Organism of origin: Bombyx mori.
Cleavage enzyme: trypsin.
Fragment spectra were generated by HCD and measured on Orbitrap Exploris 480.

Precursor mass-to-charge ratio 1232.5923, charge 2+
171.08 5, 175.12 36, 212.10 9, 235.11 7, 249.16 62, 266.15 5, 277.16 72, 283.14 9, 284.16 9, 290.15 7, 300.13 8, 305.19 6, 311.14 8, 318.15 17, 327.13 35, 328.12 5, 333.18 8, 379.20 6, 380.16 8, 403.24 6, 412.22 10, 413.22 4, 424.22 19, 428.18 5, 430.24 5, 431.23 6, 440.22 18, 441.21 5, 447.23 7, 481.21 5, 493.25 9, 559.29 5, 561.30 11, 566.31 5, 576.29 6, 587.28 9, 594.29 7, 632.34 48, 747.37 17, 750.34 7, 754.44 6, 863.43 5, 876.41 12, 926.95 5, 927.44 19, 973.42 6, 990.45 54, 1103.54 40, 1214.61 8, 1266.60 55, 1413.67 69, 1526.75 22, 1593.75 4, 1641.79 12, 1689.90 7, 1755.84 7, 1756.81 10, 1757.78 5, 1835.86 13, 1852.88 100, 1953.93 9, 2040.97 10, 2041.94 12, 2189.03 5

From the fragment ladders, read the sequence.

Precursor neutral mass is 2463.170 Da (m/z 1232.5923, charge state 2+).

Series: y; read from: C-terminus; start: water plus a proton (19.018):
y1 175.12: +156.10 = R
y2 290.15: +115.03 = D
y3 403.24: +113.09 = L/I
y5 561.30: +158.06 = tentatively A + S, or G + T, order unknown
y6 632.34: +71.04 = A
y7 747.37: +115.03 = D
y8 876.41: +129.04 = E
y9 990.45: +114.04 = N
y10 1103.54: +113.09 = L/I
y11 1266.60: +163.06 = Y
y12 1413.67: +147.07 = F
y13 1526.75: +113.08 = L/I
y14 1641.79: +115.04 = D
y15 1755.84: +114.05 = N
y16 1852.88: +97.04 = P
y17 1953.93: +101.05 = T
y18 2040.97: +87.04 = S
From: last y ion; to: whole peptide (MH+); difference: 423.21 = a gap of unknown composition

Starting from a proton (1.007), the b series reads from the N-terminus:
b2 277.16: +276.15 = tentatively L/I + Y, order unknown
b3 424.22: +147.06 = F

Sequence with mass gaps: {276.15}FSTPNDLFYLNEDA{158.06}LDR. L stands for leucine or isoleucine, which have the same mass.

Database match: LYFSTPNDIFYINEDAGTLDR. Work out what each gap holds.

LY accounts for the 276.15 gap (calc. 276.147).
GT accounts for the 158.06 gap (calc. 158.069).
Calculated mass 2463.159 Da; observed 2463.170 Da.

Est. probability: 99%
Identified fragments:
- y_1, 175.12
- y_2, 290.15
- y_3, 403.24
- y_5, 561.30
- y_6, 632.34
- y_7, 747.37
- y_8, 876.41
- y_9, 990.45
- y_10, 1103.54
- y_11, 1266.60
- y_12, 1413.67
- y_13, 1526.75
- y_14, 1641.79
- y_15, 1755.84
- y_16, 1852.88
- y_16 2+, 926.95
- y_17, 1953.93
- y_18, 2040.97
- b_2, 277.16
- b_3, 424.22
- y_9-NH3, 973.42
- y_16-NH3, 1835.86
- b_4-H2O, 493.25
- b_5-H2O, 594.29
- a_2, 249.16
- int. PN, 212.10
- int. FS, 235.11
- int. YF-CO, 283.14
- int. YF, 311.14
- int. PND, 327.13
- int. TPND, 428.18
- int. PNDI, 440.22
- int. PNDIF, 587.28